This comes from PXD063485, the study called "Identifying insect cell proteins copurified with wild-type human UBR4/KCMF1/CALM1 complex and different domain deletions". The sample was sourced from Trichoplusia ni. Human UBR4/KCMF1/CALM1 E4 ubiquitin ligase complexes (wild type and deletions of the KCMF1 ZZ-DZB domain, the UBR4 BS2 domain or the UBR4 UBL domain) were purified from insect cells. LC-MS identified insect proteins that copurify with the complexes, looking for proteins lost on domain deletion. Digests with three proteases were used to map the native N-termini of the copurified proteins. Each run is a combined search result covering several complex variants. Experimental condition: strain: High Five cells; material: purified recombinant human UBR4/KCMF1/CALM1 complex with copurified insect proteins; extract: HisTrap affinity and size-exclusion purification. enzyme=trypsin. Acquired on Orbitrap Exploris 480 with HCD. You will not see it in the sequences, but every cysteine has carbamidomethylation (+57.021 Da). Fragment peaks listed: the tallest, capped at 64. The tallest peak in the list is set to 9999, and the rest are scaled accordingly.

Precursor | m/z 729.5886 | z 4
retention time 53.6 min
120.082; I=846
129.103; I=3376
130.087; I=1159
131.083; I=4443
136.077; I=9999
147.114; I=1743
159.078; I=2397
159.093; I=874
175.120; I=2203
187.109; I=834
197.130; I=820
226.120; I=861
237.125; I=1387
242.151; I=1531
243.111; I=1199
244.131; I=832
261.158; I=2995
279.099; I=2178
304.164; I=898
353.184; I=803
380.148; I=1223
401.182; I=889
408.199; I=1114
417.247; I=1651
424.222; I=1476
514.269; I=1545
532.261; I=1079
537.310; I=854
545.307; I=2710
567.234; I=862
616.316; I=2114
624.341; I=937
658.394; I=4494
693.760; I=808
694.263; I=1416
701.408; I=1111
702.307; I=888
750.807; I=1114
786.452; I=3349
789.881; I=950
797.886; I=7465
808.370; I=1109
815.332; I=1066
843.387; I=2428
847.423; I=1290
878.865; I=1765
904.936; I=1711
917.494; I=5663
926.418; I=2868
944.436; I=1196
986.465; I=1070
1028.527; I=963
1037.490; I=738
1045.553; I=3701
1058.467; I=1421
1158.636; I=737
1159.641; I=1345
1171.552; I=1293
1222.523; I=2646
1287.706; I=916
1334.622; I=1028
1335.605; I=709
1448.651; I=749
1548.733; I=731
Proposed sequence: AWDHGYLTYDVPFREYDYSLYNK
Certainty: 99%
Competing matches: none
PTMs: none
Monoisotopic mass: 2914.3239 Da
Error: +0.5 ppm
Backbone bonds with an ion: 11 of 22
Precursor neutral mass: 2914.325 Da
Order taken from the database: A1-G5, Y6-L7, P12-Y18
Fragment annotation: 136.077 -> immonium Y, 797.886 -> y12^2+, 131.083 -> y2^2+, 129.103 -> y1-H2O, 261.158 -> y2, 926.418 -> b8-H2O, 1222.523 -> b10, 843.387 -> b7, 279.099 -> int. YD, 147.114 -> y1, 904.936 -> y14^2+, 424.222 -> y3, 847.423 -> y13^2+, 380.148 -> int. TYD, 944.436 -> b8, 130.087 -> y1-NH3, 808.370 -> int. PFREYD, 532.261 -> y12^3+, 986.465 -> y15^2+, 624.341 -> y5, 304.164 -> y5-NH3^2+, 159.093 -> immonium W, 567.234 -> b5, 537.310 -> y4, 120.082 -> immonium F, 244.131 -> y2-NH3, 197.130 -> int. VP